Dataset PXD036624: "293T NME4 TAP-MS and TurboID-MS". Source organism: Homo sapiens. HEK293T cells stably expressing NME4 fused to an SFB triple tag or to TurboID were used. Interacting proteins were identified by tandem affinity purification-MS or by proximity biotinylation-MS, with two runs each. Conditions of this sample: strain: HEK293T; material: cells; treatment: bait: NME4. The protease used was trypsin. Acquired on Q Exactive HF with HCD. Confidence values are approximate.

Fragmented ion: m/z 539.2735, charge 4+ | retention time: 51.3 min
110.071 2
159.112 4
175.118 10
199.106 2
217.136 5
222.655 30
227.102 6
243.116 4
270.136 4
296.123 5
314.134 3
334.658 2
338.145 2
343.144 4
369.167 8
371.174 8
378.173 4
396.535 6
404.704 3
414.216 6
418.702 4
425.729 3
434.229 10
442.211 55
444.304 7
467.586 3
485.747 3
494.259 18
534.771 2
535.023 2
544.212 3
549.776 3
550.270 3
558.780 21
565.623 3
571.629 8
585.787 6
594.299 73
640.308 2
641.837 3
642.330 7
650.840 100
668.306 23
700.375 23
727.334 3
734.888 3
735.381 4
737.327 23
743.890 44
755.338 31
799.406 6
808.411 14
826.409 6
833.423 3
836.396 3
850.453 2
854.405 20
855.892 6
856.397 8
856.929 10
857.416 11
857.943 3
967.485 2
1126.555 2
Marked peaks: nothing assigned
Matches: none found
Precursor neutral mass: 2153.065 Da